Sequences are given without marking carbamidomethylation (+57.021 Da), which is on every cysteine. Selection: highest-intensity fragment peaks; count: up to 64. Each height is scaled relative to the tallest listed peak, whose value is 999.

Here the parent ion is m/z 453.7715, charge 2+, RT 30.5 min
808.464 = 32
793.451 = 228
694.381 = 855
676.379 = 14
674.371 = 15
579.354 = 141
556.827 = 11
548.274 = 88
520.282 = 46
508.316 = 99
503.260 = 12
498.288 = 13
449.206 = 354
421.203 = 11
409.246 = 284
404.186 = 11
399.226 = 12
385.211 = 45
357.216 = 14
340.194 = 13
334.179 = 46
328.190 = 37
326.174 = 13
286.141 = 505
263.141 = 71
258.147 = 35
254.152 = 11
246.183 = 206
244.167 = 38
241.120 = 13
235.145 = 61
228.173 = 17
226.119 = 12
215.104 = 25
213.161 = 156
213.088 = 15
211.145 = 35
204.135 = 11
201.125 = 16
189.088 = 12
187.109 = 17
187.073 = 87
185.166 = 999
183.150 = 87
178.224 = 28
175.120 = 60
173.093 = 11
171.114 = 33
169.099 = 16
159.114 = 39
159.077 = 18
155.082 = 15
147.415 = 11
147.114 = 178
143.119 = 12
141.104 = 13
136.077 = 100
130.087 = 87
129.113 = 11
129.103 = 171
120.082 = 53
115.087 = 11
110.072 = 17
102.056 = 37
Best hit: LVDAVYVK (prob. 99%)
Formula: C43H71N9O12
Monoisotopic mass: 905.5222 Da
Precursor error: +6.9 ppm
Share of listed intensity explained: 84%
Backbone bonds with an ion: 7 of 7
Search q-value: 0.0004
Measured neutral mass: 905.528 Da
Order not fixed by the main ion series: none
Ions assigned: {"y1": 147.114, "y2": 246.183, "y3": 409.246, "y4": 508.316, "y5": 579.354, "y6": 694.381, "y7": 793.451, "b2": 213.161, "b3": 328.190, "b4": 399.226, "y1-H2O": 129.103, "y1-NH3": 130.087, "y2-H2O": 228.173, "a2": 185.166, "int. AV-CO": 143.119, "int. DA-CO": 159.077, "int. AV": 171.114, "int. DA": 187.073, "int. VD-CO": 187.109, "int. VD": 215.104, "int. VY-CO": 235.145, "int. VY": 263.141, "int. VDA": 286.141, "int. AVY": 334.179, "int. VDAV": 385.211, "int. DAVY": 449.206, "imm. Y": 136.077}

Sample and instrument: Conditions of this sample: run type: standard; material: synthetic tryptic peptide pool. Instrument: Orbitrap Fusion ETD, HCD. Origin: chemical peptide synthesis.